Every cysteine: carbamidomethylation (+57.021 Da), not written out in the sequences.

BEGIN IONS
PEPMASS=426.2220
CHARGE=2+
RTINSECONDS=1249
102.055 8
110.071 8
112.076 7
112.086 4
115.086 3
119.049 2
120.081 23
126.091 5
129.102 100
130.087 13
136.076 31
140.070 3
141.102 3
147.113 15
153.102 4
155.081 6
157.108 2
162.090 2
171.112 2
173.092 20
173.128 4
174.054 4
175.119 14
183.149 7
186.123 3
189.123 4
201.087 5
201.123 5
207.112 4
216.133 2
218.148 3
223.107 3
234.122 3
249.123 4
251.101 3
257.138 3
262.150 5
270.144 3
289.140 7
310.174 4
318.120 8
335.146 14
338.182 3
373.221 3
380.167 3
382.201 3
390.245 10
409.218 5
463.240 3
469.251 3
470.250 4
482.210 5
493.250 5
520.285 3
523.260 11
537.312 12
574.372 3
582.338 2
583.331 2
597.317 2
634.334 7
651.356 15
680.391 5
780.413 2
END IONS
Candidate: AENFSRK (prob. 99%)
Elemental formula: C36H58N12O12
Theoretical neutral mass: 850.4297 Da
Matched intensity: 49%
Bonds covered: 4 of 6
Neutral mass: 850.429 Da
Order not shown by the fragments: A1-E2, S5-R6
Peak labels: 129.102 y1-H2O; 120.081 imm F; 173.092 a2; 147.113 y1; 651.356 y5; 130.087 y1-NH3; 537.312 y4; 390.245 y3; 102.055 imm E; 634.334 y5-NH3; 201.087 b2; 112.086 imm R-NH3; 520.285 y4-NH3; 373.221 y3-NH3

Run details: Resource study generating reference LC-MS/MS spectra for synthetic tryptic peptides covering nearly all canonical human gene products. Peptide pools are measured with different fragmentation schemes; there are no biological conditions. The sample: run type: standard. Fragmentation was carried out by HCD. The peptides are synthetic standards.